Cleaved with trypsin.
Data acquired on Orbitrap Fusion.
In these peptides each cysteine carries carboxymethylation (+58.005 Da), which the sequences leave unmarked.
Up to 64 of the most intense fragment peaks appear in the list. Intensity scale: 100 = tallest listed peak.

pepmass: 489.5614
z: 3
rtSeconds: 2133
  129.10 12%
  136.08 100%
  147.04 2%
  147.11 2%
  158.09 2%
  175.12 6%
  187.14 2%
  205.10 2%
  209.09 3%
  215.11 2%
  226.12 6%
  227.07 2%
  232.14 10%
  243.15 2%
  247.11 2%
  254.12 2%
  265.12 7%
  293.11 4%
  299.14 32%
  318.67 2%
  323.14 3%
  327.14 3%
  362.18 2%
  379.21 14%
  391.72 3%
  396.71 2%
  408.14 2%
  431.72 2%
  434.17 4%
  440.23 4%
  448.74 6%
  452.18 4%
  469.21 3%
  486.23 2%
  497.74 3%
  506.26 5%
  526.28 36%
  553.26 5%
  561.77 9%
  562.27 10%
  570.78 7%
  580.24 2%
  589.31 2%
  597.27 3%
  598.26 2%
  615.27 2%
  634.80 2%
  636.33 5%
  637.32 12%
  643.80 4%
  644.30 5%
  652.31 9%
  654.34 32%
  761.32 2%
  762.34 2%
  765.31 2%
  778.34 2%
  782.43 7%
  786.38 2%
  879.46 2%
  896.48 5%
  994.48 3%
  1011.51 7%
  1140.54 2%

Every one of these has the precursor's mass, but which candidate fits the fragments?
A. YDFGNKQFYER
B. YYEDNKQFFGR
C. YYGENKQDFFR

Select B (YYEDNKQFFGR).

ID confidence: 0.99
Matched peaks:
| m/z | ion |
|---|---|
| 136.08 | Imm-Y |
| 526.28 | y4 |
| 654.34 | y5 |
| 299.14 | a2 |
| 379.21 | y3 |
| 637.32 | y5-NH3 |
| 562.27 | y9-H2O++ isotope |
| 232.14 | y2 |
| 652.31 | y10++ |
| 561.77 | y9-H2O++ |
| 570.78 | y9++ |
| 265.12 | int(YE-CO) |
| 1011.51 | y8 |
| 782.43 | y6 |
| 448.74 | y7++ |
| 175.12 | y1 |
| 644.30 | y10-NH3++ isotope |
| 896.48 | y7 |
| 506.26 | y8++ |
| 643.80 | y10-NH3++ |
| 293.11 | int(YE) |
| 440.23 | y7-NH3++ |
| 327.14 | b2 |
| 391.72 | y6++ |
| 994.48 | y8-NH3 |
| 497.74 | y8-NH3++ |
| 243.15 | int(NK) |
| 408.14 | int(YED) |
| 362.18 | y3-NH3 |
| 215.11 | y2-NH3 |
| 158.09 | y1-NH3 |
| 486.23 | int(DNKQ) |
| 205.10 | int(FG) |
| 1140.54 | y9 |
| 879.46 | y7-NH3 |